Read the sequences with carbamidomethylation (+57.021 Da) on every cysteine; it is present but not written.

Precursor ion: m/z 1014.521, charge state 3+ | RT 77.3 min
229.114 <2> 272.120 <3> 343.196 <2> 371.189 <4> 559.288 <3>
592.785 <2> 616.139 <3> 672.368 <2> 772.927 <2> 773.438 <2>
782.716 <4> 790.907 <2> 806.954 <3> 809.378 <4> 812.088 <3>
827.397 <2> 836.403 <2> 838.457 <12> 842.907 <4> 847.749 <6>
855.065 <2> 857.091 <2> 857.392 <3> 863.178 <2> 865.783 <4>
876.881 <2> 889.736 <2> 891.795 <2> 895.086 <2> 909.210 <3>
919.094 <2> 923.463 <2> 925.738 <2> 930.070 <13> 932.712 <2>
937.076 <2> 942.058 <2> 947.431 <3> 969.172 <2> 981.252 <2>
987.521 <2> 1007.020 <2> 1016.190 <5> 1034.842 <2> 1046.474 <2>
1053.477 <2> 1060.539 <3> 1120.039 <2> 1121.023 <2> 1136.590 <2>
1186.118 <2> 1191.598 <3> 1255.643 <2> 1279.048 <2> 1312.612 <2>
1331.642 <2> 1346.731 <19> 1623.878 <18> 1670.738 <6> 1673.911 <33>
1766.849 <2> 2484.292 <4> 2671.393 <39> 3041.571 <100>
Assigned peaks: {"272.120": "b3+", "343.196": "a4+", "371.189": "b4+", "559.288": "y5+", "672.368": "y6+", "790.907": "b15++", "2671.393": "y24+", "3041.571": "parent+"}
Plausible peptides: {"DVGVPIIALCDANNKTDFVDLVIPSNNK": "low"}

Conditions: Sample: Cuniculiplasma divulgatum. Sample details: strain: S5 (JCM 30642T); material: cells; medium: modified DSMZ medium 88. Proteins were proteolysed with trypsin.